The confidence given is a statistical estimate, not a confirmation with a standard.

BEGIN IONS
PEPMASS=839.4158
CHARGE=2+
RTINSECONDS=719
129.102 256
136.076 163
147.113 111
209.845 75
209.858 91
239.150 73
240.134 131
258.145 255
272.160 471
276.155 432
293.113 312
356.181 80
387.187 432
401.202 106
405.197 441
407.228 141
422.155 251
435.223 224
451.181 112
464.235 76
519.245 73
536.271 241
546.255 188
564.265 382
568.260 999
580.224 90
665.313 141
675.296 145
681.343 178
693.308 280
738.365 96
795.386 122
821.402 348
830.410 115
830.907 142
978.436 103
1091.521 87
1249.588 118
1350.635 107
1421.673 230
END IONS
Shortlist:
#1 KQATSALQQEETSEK [99%]
Chemical formula: C68H116N20O29
Calculated mass: 1676.8217 Da
Explained intensity: 32%
Bond coverage: 8 of 14
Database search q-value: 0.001
Species: Homo sapiens
Observed mass: 1676.817 Da
Termini: one end was not made by the enzyme
Residues whose order the peaks leave open: K1-Q2, S5-A6, Q8-E11, T12-S13
Ion assignments: y1-H2O at 129.102 | y1 at 147.113 | b2-H2O at 239.150 | b2-NH3 at 240.134 | y2-H2O at 258.145 | int SAL at 272.160 | y2 at 276.155 | y4 at 464.235 | parent-H2O++ at 830.410 | parent-NH3++ at 830.907 | y8 at 978.436 | y9 at 1091.521 | y11 at 1249.588 | y12 at 1350.635 | y13 at 1421.673

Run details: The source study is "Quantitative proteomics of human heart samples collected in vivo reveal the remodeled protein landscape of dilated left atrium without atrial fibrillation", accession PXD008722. Taxonomy: Homo sapiens. Sample conditions: material: right atrium biopsy; clinical group: mitral valve regurgitation; fraction: 6. The enzyme used for digestion was trypsin. Fragmentation by HCD; spectra measured on Q Exactive.